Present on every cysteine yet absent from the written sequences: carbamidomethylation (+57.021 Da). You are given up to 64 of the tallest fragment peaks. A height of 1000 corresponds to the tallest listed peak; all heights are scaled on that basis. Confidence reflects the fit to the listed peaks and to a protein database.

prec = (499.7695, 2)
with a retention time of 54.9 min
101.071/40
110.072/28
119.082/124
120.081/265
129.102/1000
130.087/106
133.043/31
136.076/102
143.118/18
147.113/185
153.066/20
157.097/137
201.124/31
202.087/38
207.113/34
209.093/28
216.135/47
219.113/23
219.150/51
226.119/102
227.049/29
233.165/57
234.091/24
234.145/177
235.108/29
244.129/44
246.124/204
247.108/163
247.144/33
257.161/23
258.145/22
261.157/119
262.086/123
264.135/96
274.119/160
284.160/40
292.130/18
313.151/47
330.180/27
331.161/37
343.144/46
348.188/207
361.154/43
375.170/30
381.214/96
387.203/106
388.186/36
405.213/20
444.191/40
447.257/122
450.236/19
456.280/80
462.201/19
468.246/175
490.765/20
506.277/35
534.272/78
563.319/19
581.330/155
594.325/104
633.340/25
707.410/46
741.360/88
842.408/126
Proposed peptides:
- QYLFVSNK | high
Theoretical neutral mass: 997.5233 Da
Error: +1.2 ppm
Matched intensity: 53%
Backbone bonds with an ion: 6 of 7
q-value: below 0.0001
Protein: Conserved oligomeric Golgi complex subunit 3 (Cog3, Q8CI04)
Observed mass: 997.524 Da
Residues whose order the peaks leave open: Q1-Y2
Annotated peaks: 101.07 -> a1 | 120.08 -> F immonium | 129.10 -> y1-H2O | 130.09 -> y1-NH3 | 136.08 -> Y immonium | 147.11 -> y1 | 244.13 -> y2-NH3 | 261.16 -> y2 | 264.14 -> a2 | 274.12 -> b2-H2O | 292.13 -> b2 | 330.18 -> y3-H2O | 331.16 -> y3-NH3 | 348.19 -> y3 | 387.20 -> b3-H2O | 388.19 -> b3-NH3 | 405.21 -> b3 | 447.26 -> y4 | 490.77 -> precursor-H2O^2 | 534.27 -> b4-H2O | 594.33 -> y5 | 633.34 -> b5-H2O | 707.41 -> y6
Further peaks fit a co-eluting peptide: GVTCLSFSK/2 at m/z 499.75, with 157.10 -> b2 | 234.15 -> y2 | 258.15 -> b3 | 381.21 -> y3 | 468.25 -> y4 | 581.33 -> y5 | 741.36 -> y6 | 842.41 -> y7

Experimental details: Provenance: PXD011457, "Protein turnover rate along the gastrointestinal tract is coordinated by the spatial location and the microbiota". Origin (species): Mus musculus. Sample details: fraction: SAX fraction pH 11. Proteolytic enzyme: trypsin. Fragmentation mode: HCD.